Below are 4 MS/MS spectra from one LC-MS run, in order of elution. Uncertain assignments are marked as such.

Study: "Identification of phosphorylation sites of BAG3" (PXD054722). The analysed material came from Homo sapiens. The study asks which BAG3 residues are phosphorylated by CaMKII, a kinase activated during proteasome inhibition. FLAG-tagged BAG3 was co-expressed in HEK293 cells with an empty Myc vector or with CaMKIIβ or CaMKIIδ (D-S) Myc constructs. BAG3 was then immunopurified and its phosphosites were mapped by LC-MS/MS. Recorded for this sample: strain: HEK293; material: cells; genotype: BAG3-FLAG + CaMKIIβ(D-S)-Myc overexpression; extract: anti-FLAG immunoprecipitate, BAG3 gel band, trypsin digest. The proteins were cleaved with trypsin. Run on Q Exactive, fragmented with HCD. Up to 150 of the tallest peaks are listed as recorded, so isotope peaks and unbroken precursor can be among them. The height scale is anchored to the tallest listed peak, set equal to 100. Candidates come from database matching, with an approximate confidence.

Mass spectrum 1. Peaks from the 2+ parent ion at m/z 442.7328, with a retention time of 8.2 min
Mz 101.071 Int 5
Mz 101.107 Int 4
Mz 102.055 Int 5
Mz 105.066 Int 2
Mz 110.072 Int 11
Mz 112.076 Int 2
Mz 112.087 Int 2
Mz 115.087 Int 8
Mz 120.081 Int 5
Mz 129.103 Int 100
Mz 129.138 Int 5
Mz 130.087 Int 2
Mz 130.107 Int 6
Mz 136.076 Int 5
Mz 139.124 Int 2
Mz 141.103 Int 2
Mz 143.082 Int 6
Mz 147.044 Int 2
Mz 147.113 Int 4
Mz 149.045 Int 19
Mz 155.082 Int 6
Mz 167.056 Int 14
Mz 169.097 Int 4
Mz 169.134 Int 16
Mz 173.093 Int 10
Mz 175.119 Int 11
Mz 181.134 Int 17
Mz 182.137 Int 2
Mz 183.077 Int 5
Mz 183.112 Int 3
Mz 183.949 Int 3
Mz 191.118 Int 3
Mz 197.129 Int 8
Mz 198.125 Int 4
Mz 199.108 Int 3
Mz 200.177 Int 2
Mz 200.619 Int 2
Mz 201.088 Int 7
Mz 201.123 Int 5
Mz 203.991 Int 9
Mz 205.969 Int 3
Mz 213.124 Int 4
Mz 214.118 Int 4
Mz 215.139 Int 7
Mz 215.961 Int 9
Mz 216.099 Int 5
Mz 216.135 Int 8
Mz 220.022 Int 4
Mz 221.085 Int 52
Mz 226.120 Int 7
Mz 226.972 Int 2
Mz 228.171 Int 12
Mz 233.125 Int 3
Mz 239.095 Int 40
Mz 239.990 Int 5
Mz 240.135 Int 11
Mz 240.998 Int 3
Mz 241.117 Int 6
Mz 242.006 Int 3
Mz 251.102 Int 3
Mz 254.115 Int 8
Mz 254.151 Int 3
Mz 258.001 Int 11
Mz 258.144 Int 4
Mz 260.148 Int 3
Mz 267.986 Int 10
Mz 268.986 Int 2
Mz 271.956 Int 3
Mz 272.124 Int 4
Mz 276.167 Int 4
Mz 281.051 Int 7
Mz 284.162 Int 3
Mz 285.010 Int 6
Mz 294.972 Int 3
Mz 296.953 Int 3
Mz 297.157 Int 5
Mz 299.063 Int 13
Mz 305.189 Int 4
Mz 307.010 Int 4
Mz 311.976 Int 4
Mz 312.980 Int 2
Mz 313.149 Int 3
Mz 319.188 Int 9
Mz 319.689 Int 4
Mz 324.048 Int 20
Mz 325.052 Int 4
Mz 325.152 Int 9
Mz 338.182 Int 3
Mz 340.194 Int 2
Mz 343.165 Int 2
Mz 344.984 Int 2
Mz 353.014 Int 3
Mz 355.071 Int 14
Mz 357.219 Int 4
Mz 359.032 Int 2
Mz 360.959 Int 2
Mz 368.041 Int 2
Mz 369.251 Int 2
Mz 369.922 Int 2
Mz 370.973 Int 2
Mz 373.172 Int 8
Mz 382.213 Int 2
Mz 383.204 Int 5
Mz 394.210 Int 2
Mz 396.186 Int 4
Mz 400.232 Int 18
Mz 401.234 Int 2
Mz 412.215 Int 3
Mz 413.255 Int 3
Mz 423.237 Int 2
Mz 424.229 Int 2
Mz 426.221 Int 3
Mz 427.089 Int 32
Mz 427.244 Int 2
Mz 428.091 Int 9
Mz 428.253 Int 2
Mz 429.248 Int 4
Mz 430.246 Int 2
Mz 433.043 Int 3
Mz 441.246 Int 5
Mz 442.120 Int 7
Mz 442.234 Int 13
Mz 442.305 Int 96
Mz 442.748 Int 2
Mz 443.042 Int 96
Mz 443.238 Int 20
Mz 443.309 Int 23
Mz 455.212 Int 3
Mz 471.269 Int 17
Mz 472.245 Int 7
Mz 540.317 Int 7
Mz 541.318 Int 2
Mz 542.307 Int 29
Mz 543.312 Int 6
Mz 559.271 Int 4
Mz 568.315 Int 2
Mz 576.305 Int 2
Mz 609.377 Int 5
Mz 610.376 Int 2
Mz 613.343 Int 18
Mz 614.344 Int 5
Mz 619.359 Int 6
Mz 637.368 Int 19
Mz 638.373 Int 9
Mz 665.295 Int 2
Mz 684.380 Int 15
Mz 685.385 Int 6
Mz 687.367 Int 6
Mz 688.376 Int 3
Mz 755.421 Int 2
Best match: EAAAAAPQR (confidence 0.99)
Peak assignments:
  175.119 y1
  400.232 y3
  471.269 y4
  542.307 y5
  613.343 y6
  684.380 y7
  755.421 y8
  201.088 b2
  272.124 b3
  343.165 b4
  383.204 y3-17
  183.077 b2-18
  254.115 b3-18
  325.152 b4-18
  396.186 b5-18
  102.055 a1
  173.093 a2
  101.071 Q immonium
  112.087 R-17 immonium
  401.234 y3 13C
  543.312 y5 13C
  614.344 y6 13C
  685.385 y7 13C

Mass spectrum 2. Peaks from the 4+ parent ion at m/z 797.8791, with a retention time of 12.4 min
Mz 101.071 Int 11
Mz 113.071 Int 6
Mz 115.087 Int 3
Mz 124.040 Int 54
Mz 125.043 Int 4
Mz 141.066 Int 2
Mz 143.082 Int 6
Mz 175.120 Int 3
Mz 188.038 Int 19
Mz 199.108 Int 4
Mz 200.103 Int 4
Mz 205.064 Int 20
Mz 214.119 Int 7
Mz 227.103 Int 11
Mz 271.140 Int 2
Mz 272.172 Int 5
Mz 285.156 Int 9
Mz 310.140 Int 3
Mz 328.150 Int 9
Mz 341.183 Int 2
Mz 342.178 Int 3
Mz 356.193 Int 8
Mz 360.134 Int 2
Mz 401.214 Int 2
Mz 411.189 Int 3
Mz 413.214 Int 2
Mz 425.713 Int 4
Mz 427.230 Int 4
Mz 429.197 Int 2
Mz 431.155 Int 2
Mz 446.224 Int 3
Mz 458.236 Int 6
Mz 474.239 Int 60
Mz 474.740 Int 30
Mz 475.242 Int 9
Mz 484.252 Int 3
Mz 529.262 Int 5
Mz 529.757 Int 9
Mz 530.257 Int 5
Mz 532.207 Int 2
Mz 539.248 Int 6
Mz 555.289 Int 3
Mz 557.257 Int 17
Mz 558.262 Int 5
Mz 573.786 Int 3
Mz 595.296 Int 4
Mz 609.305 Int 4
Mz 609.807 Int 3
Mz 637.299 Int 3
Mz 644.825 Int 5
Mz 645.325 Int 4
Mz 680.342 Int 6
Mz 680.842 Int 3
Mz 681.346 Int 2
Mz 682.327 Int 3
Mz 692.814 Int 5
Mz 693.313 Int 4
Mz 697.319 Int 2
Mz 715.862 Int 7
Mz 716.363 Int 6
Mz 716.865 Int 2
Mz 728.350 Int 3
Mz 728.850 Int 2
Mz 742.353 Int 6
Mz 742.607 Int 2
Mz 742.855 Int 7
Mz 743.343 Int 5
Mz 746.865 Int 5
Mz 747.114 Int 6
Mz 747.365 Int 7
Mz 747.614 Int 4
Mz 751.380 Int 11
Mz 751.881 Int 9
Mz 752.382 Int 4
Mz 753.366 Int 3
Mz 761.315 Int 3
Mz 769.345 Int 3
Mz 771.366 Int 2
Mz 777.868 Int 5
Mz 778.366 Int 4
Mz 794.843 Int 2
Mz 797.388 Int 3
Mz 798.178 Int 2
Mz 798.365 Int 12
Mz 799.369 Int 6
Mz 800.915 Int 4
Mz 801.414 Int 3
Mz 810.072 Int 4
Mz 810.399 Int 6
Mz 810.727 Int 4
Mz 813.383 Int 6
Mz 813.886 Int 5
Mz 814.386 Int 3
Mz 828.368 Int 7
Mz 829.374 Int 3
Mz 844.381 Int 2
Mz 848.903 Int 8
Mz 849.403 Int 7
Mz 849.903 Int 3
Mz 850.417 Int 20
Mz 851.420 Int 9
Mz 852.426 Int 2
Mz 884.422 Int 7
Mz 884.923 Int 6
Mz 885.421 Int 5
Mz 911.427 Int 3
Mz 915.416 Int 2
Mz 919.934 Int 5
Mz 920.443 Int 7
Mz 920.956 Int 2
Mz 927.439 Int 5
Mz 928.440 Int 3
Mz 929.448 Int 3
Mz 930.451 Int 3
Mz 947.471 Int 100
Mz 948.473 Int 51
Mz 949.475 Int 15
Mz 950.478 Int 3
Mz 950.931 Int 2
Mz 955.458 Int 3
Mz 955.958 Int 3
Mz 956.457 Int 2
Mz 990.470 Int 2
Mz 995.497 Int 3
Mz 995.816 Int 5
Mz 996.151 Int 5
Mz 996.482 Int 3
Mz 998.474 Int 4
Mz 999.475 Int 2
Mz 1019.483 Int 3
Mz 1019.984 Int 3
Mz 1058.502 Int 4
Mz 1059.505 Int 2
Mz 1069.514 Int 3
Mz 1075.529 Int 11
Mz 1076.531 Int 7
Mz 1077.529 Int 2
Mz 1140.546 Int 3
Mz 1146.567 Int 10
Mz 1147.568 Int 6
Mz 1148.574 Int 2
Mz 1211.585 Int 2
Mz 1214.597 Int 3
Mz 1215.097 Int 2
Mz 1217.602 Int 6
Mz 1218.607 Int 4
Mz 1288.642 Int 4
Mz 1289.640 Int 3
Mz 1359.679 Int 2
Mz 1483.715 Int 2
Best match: GM[Oxidation]PETTQPDKQC[Propionamide]GQVAAAAAAQPPASHGPER (confidence 0.65)
Peak assignments:
  175.120 y1
  401.214 y3
  458.236 y4
  595.296 y5
  682.327 y6
  753.366 y7
  850.417 y8
  425.713 y8^2
  947.471 y9
  474.239 y9^2
  1075.529 y10
  1146.567 y11
  573.786 y11^2
  1217.602 y12
  609.305 y12^2
  1288.642 y13
  644.825 y13^2
  1359.679 y14
  680.342 y14^2
  715.862 y15^2
  751.380 y16^2
  800.915 y17^2
  1214.597 y24^2
  810.072 y24^3
  746.865 y29^4
  205.064 b2
  532.207 b5
  761.315 b7
  794.843 b14^2
  844.381 b15^2
  915.416 b17^2
  950.931 b18^2
  1058.502 y10-17
  529.262 y10-18^2
  529.757 y10-17^2
  141.066 b2-64
  697.319 b7-64
  115.087 internal AA-28
  143.082 internal AA
  199.108 internal PE-28
  200.103 internal AQ
  214.119 internal AAA
  227.103 internal PE
  271.140 internal AAQ
  285.156 internal GQV
  310.140 internal PET-18
  328.150 internal PET
  341.183 internal PDK
  342.178 internal AAAQ
  356.193 internal GQVA
  360.134 internal QC[Propionamide]G
  429.197 internal PETT
  557.257 internal PETTQ
  101.071 Q immonium
  474.740 y9^2 13C
  475.242 y9^2 13C2
  530.257 y10-17^2 13C
  558.262 internal PETTQ 13C
  609.807 y12^2 13C
  645.325 y13^2 13C
  680.842 y14^2 13C
  681.346 y14^2 13C2
  716.363 y15^2 13C
  716.865 y15^2 13C2
  747.114 y29^4 13C
  747.365 y29^4 13C2
  747.614 y29^4 13C3
  751.881 y16^2 13C
  752.382 y16^2 13C2
  801.414 y17^2 13C
  810.399 y24^3 13C
  810.727 y24^3 13C2
  851.420 y8 13C
  852.426 y8 13C2
  948.473 y9 13C
  949.475 y9 13C2
  950.478 y9 13C3
  1059.505 y10-17 13C
  1076.531 y10 13C
  1077.529 y10 13C2
  1147.568 y11 13C
  1148.574 y11 13C2
  1215.097 y24^2 13C
  1218.607 y12 13C
  1289.640 y13 13C

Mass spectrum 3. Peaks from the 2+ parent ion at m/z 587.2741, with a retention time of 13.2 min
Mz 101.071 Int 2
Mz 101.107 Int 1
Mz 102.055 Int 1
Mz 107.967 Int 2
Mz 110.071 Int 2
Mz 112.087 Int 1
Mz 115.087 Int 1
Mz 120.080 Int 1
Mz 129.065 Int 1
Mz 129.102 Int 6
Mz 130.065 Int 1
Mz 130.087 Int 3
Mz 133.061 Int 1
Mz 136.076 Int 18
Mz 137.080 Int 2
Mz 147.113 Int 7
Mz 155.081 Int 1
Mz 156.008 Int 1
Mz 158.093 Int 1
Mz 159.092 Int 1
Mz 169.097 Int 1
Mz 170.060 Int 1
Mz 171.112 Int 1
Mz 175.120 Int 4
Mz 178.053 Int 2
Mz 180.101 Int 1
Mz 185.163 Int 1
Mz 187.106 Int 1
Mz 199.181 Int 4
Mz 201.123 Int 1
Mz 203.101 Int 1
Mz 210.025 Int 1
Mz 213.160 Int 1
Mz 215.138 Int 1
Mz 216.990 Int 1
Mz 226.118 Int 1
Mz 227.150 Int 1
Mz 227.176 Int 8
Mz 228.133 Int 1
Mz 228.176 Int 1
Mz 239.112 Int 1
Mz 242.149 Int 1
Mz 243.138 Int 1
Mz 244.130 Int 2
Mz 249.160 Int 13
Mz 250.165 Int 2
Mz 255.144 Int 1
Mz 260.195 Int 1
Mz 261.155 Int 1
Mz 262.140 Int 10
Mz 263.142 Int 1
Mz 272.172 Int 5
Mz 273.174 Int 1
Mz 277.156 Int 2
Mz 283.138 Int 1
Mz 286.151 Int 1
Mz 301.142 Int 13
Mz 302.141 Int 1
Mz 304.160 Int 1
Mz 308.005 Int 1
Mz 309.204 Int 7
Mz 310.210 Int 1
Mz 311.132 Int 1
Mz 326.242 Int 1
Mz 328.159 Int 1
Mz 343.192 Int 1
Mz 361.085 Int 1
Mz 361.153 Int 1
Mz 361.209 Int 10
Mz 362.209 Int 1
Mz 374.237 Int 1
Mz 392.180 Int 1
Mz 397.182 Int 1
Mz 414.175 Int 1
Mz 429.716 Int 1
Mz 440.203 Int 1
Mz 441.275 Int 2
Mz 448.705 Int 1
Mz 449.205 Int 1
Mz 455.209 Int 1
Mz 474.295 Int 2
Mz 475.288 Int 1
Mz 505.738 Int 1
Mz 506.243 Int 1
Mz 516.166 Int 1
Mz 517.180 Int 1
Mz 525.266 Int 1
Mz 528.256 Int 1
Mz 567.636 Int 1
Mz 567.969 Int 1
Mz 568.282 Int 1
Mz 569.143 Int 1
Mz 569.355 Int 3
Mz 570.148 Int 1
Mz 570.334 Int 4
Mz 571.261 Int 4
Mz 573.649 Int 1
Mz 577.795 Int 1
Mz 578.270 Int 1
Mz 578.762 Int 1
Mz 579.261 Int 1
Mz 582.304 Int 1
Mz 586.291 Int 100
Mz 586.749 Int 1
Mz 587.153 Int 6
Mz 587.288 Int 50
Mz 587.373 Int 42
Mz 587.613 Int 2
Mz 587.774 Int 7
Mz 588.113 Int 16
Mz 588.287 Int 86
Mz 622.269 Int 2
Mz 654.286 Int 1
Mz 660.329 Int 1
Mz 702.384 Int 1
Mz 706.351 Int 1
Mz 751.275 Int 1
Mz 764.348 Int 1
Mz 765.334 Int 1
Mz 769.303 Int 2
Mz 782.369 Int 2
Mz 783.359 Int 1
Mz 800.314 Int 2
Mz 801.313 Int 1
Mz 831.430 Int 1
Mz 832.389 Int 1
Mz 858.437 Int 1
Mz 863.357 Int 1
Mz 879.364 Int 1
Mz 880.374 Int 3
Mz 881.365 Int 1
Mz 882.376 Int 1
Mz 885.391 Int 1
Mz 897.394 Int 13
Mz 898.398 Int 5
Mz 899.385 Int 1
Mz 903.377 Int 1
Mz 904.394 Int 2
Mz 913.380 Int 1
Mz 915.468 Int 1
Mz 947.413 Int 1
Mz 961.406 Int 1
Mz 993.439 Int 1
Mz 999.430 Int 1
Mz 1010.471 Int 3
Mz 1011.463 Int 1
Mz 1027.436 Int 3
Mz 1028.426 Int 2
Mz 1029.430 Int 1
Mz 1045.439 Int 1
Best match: YIDQEELNK plus a sodium ion in place of a proton (+21.982 Da), site not determined (confidence 0.90)
Peak assignments:
  147.113 y1
  261.155 y2
  374.237 y3
  525.266 y4
  782.369 y6
  897.394 y7
  1010.471 y8
  505.738 y8^2
  277.156 b2
  392.180 b3
  800.314 b6
  913.380 b7
  1027.436 b8
  129.102 y1-18
  130.087 y1-17
  244.130 y2-17
  764.348 y6-18
  765.334 y6-17
  879.364 y7-18
  880.374 y7-17
  440.203 y7-18^2
  993.439 y8-17
  249.160 a2
  578.270 p-18^2
  578.762 p-17^2
  101.071 Q immonium
  101.107 K immonium
  102.055 E immonium
  136.076 Y immonium
  137.080 Y immonium 13C
  250.165 a2 13C
  506.243 y8^2 13C
  579.261 p-17^2 13C
  801.313 b6 13C
  898.398 y7 13C

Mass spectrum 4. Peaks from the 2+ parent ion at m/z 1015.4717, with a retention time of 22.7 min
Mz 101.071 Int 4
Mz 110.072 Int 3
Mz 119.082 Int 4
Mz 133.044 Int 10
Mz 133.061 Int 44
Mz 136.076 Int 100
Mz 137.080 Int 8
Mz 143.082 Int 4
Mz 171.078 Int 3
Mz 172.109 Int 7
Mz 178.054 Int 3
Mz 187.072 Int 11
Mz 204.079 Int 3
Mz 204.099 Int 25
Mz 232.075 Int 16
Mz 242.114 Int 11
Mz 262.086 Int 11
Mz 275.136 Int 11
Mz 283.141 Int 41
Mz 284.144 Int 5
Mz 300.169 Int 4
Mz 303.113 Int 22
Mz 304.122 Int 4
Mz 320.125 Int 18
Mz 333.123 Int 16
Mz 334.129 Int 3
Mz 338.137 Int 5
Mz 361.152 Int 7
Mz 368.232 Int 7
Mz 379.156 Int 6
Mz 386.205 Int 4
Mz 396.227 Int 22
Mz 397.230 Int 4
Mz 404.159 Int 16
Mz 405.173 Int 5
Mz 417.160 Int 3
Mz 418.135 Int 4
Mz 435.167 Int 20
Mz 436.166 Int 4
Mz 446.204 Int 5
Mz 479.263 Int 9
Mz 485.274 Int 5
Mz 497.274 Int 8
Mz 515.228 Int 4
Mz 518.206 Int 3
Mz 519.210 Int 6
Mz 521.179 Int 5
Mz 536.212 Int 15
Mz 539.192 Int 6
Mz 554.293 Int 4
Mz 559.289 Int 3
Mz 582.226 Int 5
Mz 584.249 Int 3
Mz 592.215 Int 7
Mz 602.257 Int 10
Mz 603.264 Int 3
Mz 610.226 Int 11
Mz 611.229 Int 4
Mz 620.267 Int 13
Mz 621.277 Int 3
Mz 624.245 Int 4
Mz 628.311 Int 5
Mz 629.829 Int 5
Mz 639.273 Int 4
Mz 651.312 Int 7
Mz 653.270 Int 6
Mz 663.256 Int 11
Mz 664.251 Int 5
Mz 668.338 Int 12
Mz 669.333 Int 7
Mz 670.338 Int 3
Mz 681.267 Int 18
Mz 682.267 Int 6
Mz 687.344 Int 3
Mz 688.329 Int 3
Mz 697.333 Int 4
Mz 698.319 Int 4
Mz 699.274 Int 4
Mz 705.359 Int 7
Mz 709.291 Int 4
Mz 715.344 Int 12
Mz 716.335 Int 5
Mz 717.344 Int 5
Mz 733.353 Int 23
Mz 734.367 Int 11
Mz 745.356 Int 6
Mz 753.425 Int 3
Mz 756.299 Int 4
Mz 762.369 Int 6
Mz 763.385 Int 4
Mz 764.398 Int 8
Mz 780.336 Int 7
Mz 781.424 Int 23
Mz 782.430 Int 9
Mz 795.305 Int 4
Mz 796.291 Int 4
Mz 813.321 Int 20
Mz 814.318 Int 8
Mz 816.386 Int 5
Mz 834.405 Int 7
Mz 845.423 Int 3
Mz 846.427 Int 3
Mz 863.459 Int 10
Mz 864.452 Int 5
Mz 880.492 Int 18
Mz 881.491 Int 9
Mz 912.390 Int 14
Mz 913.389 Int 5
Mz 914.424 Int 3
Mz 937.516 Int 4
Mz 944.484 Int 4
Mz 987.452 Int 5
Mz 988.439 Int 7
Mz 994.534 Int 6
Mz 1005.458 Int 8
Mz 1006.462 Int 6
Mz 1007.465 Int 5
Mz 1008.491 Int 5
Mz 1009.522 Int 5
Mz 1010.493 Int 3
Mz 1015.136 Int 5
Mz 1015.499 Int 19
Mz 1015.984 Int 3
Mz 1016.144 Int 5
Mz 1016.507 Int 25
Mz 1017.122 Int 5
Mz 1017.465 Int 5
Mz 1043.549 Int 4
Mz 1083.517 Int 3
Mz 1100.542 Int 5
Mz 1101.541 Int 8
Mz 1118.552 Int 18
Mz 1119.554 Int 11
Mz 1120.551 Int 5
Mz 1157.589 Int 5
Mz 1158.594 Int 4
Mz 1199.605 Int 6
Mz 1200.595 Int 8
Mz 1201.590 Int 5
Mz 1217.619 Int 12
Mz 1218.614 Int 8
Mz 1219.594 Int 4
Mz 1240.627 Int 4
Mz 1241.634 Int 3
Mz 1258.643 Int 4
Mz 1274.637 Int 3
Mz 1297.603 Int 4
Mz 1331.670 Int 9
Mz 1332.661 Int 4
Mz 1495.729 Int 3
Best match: SSYPGQITGNIMC[Carbamidomethyl]VGFLEG (confidence 0.65); SSYPGQITGNMIC[Carbamidomethyl]VGFLEG (confidence 0.10)
These differ by one swap of neighbours.
Peak assignments (best match):
  912.390 y8
  1297.603 y12
  338.137 b3
  620.267 b6
  733.353 b7
  834.405 b8
  1005.458 b10
  1118.552 b11
  187.072 y2-18
  320.125 b3-18
  602.257 b6-18
  715.344 b7-18
  716.335 b7-17
  816.386 b8-18
  987.452 b10-18
  988.439 b10-17
  1100.542 b11-18
  1101.541 b11-17
  705.359 a7
  283.141 internal PGQ
  386.205 internal ITGN
  396.227 internal PGQI
  446.204 internal YPGQ
  497.274 internal PGQIT
  519.210 internal NIMC[Carbamidomethyl]
  554.293 internal PGQITG
  101.071 Q immonium
  133.044 C(cam) immonium
  136.076 Y immonium
  137.080 Y immonium 13C
  284.144 internal PGQ 13C
  397.230 internal PGQI 13C
  603.264 b6-18 13C
  621.277 b6 13C
  717.344 b7-17 13C
  913.389 y8 13C
  1006.462 b10 13C
  1007.465 b10 13C2
  1119.554 b11 13C
  1120.551 b11 13C2